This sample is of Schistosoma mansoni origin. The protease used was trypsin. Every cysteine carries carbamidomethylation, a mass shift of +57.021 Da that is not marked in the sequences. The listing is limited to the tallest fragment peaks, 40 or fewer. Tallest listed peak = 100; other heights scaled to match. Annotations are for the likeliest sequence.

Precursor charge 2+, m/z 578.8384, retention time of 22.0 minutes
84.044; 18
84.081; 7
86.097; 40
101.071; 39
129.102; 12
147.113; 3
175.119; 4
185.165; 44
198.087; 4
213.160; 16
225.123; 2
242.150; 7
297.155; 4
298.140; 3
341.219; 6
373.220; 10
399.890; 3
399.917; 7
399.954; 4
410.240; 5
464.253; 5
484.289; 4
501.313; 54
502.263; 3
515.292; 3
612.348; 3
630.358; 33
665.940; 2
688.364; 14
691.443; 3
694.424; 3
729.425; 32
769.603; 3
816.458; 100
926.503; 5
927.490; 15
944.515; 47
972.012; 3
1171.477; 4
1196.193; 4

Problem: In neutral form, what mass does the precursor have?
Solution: With 1.00728 as the proton mass, (m/z − 1.00728) × 2 = 1155.662 Da.

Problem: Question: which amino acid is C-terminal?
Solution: K, that is, lysine.

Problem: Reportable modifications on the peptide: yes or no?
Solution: No modifications to list.

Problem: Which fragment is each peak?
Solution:
y7	816.458
y4	501.313
y8	944.515
a2	185.165
immonium L/I	86.097
immonium Q	101.071
y5	630.358
y6	729.425
immonium E-H2O	84.044
b2	213.160
y8-NH3	927.490
y1-H2O	129.102
int. LQ	242.150
immonium K-NH3	84.081
b3	341.219
y8-H2O	926.503
y8-NH3(2+)	464.253
b4-H2O	410.240
y4-NH3	484.289
y1	147.113
y5-H2O	612.348

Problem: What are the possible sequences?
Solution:
1. VLQSVEPTRK (99%)

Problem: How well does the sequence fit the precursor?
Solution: m/z calculated: 578.8379. Resulting error: +0.9 ppm.